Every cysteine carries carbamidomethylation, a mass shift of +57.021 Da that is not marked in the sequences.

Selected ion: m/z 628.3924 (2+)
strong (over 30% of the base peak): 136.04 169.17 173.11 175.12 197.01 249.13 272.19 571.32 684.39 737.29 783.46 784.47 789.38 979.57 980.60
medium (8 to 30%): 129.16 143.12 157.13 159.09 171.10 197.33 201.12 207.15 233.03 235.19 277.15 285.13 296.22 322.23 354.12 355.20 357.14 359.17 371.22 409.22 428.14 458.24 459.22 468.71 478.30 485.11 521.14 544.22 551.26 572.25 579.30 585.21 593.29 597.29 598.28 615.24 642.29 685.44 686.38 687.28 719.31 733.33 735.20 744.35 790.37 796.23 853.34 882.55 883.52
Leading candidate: IYPVVIIVSPR [firm]
Error: +0.2 ppm
Intensity explained: 41%
Bond coverage: 9 of 10
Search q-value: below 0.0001
Source protein: Cytochrome P450 (Tery_0181, Q11A02)
Species: Trichodesmium erythraeum
Observed mass: 1254.770 Da
Residues the ladder does not order: I1-Y2
Interpreted peaks:
imm. Y 136.04
y1-H2O 157.13
y1 175.12
a2 249.13
y2 272.19
b2 277.15
y3 359.17
y4 458.24
y5 571.32
y6 684.39
y7 783.46
y7 isotope 784.47
y8 882.55
y9 979.57
y9 isotope 980.60

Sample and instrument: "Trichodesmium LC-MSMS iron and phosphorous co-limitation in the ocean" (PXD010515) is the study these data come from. Source species: Trichodesmium erythraeum IMS101. The proteins underwent trypsin digestion. What were the spectra measured on? Orbitrap Fusion. Fragment tolerance: 0.5 m/z.